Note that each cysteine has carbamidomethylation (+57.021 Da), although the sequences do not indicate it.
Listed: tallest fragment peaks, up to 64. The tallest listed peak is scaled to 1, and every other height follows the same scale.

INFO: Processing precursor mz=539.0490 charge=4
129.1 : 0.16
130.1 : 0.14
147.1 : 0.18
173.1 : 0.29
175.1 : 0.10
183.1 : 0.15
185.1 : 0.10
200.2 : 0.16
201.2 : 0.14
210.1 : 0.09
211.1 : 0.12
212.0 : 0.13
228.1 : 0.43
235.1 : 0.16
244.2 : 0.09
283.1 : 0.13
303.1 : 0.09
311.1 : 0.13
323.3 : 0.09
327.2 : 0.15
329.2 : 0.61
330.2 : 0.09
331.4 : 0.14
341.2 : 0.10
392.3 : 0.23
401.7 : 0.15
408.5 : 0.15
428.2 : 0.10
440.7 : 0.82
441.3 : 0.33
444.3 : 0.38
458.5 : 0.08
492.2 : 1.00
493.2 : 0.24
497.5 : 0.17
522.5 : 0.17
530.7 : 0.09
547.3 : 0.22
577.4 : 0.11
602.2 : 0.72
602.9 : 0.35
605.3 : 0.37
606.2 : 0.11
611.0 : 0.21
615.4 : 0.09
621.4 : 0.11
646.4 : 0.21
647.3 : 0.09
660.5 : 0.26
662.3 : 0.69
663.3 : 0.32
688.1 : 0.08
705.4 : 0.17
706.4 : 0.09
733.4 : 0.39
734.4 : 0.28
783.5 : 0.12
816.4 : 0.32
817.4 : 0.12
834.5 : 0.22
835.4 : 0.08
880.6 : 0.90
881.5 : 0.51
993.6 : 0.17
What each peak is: y1 147.1, y5 547.3, y6 646.4, y7 783.5, y7^2+ 392.3, y8 880.6, y9 993.6, y11^2+ 611.0, y12^2+ 660.5, b3 329.2, b4 492.2, b5 605.3, b5^2+ 303.1, b6 662.3, b7 733.4, b8 834.5, b3-18 311.1, b8-18 816.4, b9-18^2+ 458.5, b10-18^2+ 522.5, a5 577.4, a7 705.4, a1 or y1-18 129.1, y12^3+ or y8^2+ 440.7, b4 M+1 493.2, b5 M+1 606.2, y6 M+1 647.3, b6 M+1 663.3, b8 M+1 835.4, y8 M+1 881.5
Peptide call: RGDYLGATVQVIPHVTDAIK [0.99]
Mods: none | Theoretical neutral mass: 2152.1641 Da | Matched intensity: 60% | Bond coverage: 13 of 19 | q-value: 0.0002 | Measured neutral mass: 2152.167 Da | Order not shown by the fragments: R1-D3, Q10-V11, T16-I19

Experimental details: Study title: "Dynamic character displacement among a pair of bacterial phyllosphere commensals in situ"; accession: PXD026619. Organisms in this study: Rhizobium sp. Leaf68 and Sphingomonas sp. Leaf257. The digestion used trypsin. Instrument: Orbitrap Fusion; fragmentation: HCD. Expect fragment mass errors of up to 0.5 m/z.